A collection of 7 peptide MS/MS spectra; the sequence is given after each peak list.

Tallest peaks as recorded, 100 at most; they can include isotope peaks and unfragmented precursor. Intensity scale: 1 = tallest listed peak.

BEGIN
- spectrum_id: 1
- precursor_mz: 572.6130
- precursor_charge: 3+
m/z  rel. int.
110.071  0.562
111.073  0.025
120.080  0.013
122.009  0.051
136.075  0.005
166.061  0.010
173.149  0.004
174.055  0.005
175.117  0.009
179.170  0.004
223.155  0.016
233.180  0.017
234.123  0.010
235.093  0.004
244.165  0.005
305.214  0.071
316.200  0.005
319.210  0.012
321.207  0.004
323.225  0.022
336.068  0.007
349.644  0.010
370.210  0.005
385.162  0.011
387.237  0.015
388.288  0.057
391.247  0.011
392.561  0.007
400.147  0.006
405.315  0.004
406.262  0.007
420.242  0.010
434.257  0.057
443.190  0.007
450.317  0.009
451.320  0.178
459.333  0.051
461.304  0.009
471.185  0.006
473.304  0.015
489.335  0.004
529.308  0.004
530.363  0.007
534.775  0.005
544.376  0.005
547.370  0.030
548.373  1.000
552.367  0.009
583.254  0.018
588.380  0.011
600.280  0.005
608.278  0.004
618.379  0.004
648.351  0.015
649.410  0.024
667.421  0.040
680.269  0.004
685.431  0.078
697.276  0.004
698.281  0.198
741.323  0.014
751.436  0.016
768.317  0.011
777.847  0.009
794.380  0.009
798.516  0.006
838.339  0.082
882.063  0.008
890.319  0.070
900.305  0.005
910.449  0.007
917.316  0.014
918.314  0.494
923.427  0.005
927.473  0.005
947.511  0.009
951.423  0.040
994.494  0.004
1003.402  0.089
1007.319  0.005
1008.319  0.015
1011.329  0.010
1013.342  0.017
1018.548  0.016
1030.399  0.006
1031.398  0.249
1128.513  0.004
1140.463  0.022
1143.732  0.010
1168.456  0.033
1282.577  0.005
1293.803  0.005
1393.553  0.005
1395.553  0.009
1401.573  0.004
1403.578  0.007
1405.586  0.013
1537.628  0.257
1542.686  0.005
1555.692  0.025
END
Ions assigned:
451.320 y1 +K[+304.2071]
548.373 y2 +P
685.431 y3 +H
798.516 y4 +L
947.511 y5 +C[+45.9877]
1018.548 y6 +A
1282.577 y8 +C[+45.9877]D
434.257 b1 +[+304.2071]-E
583.254 b2 +C[+45.9877]
698.281 b3 +D
918.314 b5 +AC[+45.9877]
1031.398 b6 +L
1168.456 b7 +H
530.363 y2-H2O
667.421 y3-H2O
391.247 y4-NH3++
680.269 b3-H2O
900.305 b5-H2O
406.262 a1
890.319 a5
1003.402 a6
1140.463 a7
336.068 internal-C[+45.9877]DA
400.147 internal-C[+45.9877]LH
471.185 internal-AC[+45.9877]LH
110.071 imm. H
305.214 cleaved tag
111.073 imm. H isotope
Leading candidate: [+304.2071]-EC[+45.9877]DAC[+45.9877]LHPK[+304.2071] (0.90)

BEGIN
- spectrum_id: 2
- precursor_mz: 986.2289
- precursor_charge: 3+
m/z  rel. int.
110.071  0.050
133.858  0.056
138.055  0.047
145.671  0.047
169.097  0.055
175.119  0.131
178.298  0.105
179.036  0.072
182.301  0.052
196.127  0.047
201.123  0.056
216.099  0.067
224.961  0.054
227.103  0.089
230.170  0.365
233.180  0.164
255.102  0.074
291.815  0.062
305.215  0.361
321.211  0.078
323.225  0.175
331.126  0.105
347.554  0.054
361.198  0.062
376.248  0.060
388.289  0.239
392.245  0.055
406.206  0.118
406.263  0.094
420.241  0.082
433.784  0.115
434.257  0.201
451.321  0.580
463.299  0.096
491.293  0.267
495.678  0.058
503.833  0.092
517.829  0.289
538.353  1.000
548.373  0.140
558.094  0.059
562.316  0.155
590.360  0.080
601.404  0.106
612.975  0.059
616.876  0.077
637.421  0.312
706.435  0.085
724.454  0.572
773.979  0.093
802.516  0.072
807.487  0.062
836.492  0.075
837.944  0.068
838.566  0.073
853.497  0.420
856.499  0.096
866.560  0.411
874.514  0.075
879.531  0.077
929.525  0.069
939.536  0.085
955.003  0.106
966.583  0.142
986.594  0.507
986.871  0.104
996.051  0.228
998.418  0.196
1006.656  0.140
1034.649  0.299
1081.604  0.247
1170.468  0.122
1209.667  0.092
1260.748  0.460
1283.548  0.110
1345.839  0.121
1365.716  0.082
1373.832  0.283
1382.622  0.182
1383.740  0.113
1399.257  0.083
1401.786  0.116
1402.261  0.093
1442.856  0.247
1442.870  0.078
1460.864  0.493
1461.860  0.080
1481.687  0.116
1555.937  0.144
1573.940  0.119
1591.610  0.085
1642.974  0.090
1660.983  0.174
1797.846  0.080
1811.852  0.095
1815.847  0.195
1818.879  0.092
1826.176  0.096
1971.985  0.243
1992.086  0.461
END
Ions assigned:
451.321 y1 +K(+304.21)
538.353 y2 +S
637.421 y3 +V
724.454 y4 +S
853.497 y5 +E
966.583 y6 +L
1081.604 y7 +D
1209.667 y8 +Q
1383.740 y10 +SS
434.257 b1 +(+304.21)-E
866.560 b2 +K(+304.21)
433.784 b2++
1034.649 b4 +PA
517.829 b4++
1260.748 b6 +PE
1373.832 b7 +L
1460.864 b8 +S
1573.940 b9 +L
1660.983 b10 +S
874.514 b11++ +S
996.051 b13++ +QD
1365.716 y10-H2O
1442.856 b8-H2O
1555.937 b9-H2O
1642.974 b10-H2O
406.263 a1
838.566 a2
1006.656 a4
1345.839 a7
169.097 internal-PA
201.123 internal-LS
216.099 internal-SQ
227.103 internal-PE
331.126 internal-SQD
601.404 internal-K(+304.21)PA
305.215 cleaved tag
1461.860 b8 isotope
Leading candidate: (+304.21)-EK(+304.21)PAPELSLSSQDLESVSK(+304.21) (0.99)

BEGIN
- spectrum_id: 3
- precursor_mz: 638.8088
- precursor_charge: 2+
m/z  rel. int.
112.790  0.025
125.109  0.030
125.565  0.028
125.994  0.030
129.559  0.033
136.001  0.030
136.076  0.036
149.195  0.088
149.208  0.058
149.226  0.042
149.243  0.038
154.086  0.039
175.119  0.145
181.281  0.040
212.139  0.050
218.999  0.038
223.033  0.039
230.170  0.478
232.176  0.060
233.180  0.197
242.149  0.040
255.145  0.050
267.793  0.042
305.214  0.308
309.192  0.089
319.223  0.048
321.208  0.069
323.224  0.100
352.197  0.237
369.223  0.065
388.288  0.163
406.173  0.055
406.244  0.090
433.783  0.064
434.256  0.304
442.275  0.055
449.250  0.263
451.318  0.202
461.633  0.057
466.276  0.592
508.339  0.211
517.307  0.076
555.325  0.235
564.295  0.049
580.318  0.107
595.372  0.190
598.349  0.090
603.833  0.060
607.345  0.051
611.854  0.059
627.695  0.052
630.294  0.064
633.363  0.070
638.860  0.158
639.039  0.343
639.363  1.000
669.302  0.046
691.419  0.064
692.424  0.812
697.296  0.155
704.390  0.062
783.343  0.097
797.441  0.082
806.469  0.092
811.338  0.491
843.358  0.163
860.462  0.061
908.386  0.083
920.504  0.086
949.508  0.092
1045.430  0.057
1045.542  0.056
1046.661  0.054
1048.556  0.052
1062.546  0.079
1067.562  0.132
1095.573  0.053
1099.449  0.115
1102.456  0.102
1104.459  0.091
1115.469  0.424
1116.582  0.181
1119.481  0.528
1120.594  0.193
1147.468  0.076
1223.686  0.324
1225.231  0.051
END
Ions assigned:
175.119 y1 +R
369.223 y3 +PP
466.276 y4 +P
580.318 y5 +N
843.358 y7 +C[+45.9877]N
434.256 b1 +[+304.2071]-E
697.296 b3 +C[+45.9877]N
811.338 b4 +N
908.386 b5 +P
255.145 y2-NH3
352.197 y3-NH3
449.250 y4-NH3
669.302 a3
783.343 a4
630.294 parent-NH3++
305.214 cleaved tag
Leading candidate: [+304.2071]-EC[+45.9877]NNPPPR (0.90)

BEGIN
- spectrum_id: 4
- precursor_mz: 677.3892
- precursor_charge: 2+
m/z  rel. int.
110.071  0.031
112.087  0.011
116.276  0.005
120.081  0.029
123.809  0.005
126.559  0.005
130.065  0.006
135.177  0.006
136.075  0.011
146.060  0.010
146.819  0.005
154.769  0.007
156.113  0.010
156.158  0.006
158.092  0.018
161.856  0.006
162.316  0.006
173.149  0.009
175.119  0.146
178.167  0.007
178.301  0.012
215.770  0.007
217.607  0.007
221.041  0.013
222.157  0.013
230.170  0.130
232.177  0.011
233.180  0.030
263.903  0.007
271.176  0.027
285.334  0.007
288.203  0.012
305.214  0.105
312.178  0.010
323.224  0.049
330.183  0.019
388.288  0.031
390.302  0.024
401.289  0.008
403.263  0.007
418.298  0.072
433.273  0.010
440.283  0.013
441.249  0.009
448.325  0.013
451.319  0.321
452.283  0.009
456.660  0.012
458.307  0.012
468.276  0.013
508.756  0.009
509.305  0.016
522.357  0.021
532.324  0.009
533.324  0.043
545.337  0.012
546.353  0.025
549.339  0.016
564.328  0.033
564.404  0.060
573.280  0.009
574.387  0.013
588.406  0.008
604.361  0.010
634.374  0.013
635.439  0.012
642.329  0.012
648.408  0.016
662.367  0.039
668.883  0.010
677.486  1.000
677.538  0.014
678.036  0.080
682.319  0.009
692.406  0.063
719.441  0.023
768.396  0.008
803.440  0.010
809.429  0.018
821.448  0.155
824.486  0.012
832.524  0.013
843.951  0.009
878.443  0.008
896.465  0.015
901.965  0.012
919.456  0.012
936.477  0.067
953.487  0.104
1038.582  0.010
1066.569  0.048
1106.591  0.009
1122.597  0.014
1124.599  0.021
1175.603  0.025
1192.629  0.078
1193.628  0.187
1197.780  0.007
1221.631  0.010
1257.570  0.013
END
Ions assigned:
175.119 y1 +R
288.203 y2 +L
401.289 y3 +I
458.307 y4 +G
545.337 y5 +S
692.406 y6 +F
821.448 y7 +E
936.477 y8 +D
418.298 b1 +(+304.21)-L
533.324 b2 +D
662.367 b3 +E
809.429 b4 +F
896.465 b5 +S
953.487 b6 +G
1066.569 b7 +I
158.092 y1-NH3
271.176 y2-NH3
803.440 y7-H2O
919.456 y8-NH3
390.302 a1
634.374 a3
1038.582 a7
112.087 imm. R-NH3
120.081 imm. F
305.214 cleaved tag
Leading candidate: (+304.21)-LDEFSGILR (0.99)

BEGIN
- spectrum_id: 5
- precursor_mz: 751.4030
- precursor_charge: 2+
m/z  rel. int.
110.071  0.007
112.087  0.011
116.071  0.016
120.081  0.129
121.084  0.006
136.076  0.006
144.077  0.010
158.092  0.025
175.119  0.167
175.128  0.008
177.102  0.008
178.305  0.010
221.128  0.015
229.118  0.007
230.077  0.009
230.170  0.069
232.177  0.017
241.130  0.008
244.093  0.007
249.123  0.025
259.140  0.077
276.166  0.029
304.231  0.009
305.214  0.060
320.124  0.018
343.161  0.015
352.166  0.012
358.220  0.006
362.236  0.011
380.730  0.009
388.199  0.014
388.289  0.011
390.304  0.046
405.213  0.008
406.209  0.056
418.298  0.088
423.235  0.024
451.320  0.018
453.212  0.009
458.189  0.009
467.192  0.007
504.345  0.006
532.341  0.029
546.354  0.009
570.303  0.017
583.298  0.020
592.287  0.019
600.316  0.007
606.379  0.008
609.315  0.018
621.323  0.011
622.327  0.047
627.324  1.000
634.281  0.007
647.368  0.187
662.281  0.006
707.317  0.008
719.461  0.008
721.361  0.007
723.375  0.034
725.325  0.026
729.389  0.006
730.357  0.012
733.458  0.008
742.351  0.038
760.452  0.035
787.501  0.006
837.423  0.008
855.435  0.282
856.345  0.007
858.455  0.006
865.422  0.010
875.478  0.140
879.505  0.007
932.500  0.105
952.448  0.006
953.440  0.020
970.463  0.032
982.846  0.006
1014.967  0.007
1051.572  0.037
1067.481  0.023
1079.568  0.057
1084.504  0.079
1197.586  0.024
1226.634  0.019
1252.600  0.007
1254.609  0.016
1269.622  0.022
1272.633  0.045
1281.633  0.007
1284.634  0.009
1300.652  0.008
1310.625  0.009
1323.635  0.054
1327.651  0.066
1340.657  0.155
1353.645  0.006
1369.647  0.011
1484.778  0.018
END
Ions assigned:
175.119 y1 +R
276.166 y2 +T
423.235 y3 +F
570.303 y4 +F
627.324 y5 +G
742.351 y6 +D
855.435 y7 +I
970.463 y8 +D
1084.504 y9 +N
418.298 b1 +(+304.21)-L
532.341 b2 +N
647.368 b3 +D
760.452 b4 +I
875.478 b5 +D
932.500 b6 +G
1079.568 b7 +F
1226.634 b8 +F
158.092 y1-NH3
259.140 y2-NH3
406.209 y3-NH3
609.315 y5-H2O
725.325 y6-NH3
837.423 y7-H2O
952.448 y8-H2O
953.440 y8-NH3
1067.481 y9-NH3
858.455 b5-NH3
390.304 a1
504.345 a2
1051.572 a7
221.128 internal-FT-CO
229.118 internal-DI
230.077 internal-ND
249.123 internal-FT
320.124 internal-DGF
343.161 internal-NDI
352.166 internal-GFF
453.212 internal-GFFT
458.189 internal-NDID
467.192 internal-DGFF
112.087 imm. R-NH3
120.081 imm. F
305.214 cleaved tag
121.084 imm. F isotope
Leading candidate: (+304.21)-LNDIDGFFTR (0.99)

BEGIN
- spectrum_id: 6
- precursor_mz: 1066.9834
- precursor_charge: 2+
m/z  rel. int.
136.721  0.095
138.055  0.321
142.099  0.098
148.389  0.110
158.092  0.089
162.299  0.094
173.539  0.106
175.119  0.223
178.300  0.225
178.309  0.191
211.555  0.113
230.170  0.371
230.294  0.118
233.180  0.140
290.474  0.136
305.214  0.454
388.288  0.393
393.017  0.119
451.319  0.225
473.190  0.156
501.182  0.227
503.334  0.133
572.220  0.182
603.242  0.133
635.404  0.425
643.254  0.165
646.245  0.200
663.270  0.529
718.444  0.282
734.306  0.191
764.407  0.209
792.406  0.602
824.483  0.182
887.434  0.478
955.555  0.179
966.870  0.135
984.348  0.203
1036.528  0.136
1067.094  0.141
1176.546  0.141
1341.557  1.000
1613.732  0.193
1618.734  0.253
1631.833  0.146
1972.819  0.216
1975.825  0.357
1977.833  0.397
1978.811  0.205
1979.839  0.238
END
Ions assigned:
175.119 y1 +R
663.270 y6
734.306 y7 +A
984.348 y9 +C[+45.9877]T
1341.557 y12 +PFL
887.434 y13++ +K[+304.2071]
792.406 b4
1036.528 b6 +PF
158.092 y1-NH3
646.245 y6-NH3
764.407 a4
305.214 cleaved tag
Leading candidate: [+42.0106]-SDDK[+304.2071]PFLC[+45.9877]TAPGC[+45.9877]GQR (0.90)

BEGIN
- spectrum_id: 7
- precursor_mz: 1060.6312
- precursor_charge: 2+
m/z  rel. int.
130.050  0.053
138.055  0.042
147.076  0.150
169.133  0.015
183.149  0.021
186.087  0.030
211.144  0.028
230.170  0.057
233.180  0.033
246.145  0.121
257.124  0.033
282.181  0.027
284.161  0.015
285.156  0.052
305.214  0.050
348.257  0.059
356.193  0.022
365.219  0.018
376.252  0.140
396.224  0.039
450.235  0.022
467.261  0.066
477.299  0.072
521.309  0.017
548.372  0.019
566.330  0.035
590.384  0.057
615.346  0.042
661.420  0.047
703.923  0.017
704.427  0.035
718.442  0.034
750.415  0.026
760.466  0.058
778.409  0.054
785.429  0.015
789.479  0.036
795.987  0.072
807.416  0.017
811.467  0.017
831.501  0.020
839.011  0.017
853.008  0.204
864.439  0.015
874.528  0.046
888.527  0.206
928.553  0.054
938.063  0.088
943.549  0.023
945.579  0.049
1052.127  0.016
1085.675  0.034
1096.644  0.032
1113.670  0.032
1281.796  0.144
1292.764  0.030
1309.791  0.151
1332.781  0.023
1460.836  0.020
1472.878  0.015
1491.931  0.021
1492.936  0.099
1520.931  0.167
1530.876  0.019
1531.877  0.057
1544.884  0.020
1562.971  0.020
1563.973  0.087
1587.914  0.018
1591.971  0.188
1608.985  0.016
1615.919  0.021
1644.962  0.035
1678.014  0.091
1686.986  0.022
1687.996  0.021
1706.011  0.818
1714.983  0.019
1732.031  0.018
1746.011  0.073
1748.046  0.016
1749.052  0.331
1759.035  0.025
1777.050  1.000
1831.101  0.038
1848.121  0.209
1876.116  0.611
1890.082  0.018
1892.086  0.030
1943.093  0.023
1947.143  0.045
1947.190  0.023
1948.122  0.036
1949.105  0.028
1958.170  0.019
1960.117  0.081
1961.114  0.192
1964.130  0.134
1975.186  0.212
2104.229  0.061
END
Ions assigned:
147.076 y1 +Q
246.145 y2 +V
811.467 y8
1530.876 y15
376.252 b1 +(+304.21)-A
477.299 b2 +T
590.384 b3 +L
661.420 b4 +A
789.479 b5 +Q
945.579 b6 +R
1113.670 b8 +PA
1309.791 b10 +PV
703.923 b11++ +P
760.466 b12++ +L
795.987 b13++ +A
853.008 b14++ +N
888.527 b15++ +A
938.063 b16++ +V
928.553 b6-NH3
1096.644 b8-NH3
1292.764 b10-NH3
1686.986 b14-H2O
348.257 a1
1085.675 a8
1281.796 a10
257.124 internal-ANA
282.181 internal-PLA
285.156 internal-NAV
356.193 internal-ANAV
365.219 internal-PAPV
396.224 internal-PLAN
467.261 internal-PLANA
566.330 internal-PLANAV
305.214 cleaved tag
1687.996 b14-H2O isotope
Leading candidate: (+304.21)-ATLAQRPAPVPLANAVVQ (0.99)

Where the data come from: The specimen is from Mus musculus. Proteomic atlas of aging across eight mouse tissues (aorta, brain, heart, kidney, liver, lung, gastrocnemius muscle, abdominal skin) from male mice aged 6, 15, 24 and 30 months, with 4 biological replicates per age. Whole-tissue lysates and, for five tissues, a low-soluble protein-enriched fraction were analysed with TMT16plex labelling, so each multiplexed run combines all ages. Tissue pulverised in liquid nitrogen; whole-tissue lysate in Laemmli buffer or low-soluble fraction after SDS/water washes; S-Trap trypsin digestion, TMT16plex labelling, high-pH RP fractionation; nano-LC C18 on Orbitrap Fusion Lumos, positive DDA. Digested with trypsin. For these measurements the instrument was Orbitrap Fusion Lumos.